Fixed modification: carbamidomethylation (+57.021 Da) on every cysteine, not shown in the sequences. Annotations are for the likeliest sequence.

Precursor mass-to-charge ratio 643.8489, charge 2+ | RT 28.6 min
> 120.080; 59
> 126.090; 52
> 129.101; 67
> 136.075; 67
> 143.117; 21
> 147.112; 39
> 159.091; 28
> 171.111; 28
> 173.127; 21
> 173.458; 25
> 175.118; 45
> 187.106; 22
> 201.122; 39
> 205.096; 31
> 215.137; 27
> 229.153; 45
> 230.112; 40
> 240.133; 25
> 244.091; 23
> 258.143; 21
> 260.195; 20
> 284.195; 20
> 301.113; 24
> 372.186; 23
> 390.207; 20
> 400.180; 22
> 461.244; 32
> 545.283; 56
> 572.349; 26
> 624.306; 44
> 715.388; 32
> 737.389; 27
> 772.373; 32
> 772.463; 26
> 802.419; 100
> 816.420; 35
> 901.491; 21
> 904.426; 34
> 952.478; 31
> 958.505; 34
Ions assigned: 175.12 is y1 +R; 545.28 is y5; 715.39 is y7 +AV; 802.42 is y8 +S; 901.49 is y9 +V; 958.51 is y10 +G; 171.11 is b2 +IG; 258.14 is b3 +S; 240.13 is b3-H2O; 952.48 is b11-H2O; 143.12 is a2
Call: IGSAGVSAVPMAAR
Match confidence: 0.99
PTMs: none
Monoisotopic mass: 1285.6813 Da
Precursor error: +1.5 ppm
Intensity explained: 30%
Backbone bonds with an ion: 8 of 13
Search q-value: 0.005
Measured neutral mass: 1285.683 Da
Order not fixed by the main ion series: I1-G2, A8-V9, P10-A13

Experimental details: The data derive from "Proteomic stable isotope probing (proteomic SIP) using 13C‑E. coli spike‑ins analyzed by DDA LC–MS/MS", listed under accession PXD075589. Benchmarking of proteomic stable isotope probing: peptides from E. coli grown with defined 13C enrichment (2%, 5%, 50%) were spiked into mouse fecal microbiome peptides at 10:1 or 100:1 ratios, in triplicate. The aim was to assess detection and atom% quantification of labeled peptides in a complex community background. Fecal and culture pellets lysed in SDS/DTT with sonication, TCA/acetone precipitation, urea resolubilisation, iodoacetamide alkylation, FASP trypsin digestion, desalting; spike-in mixes analysed by nanoLC-MS/MS (XSelect CSH C18) on Orbitrap Fusion in DDA mode. Conditions of this sample: organism: mouse gut microbiome with Escherichia coli spike-in; material: feces peptides spiked with E. coli peptides; treatment: 13C-labeled E. coli peptide spike-in; dose: 50 atom% 13C. Proteolysis was carried out with trypsin. Fragment spectra were generated by HCD and measured on Orbitrap Fusion.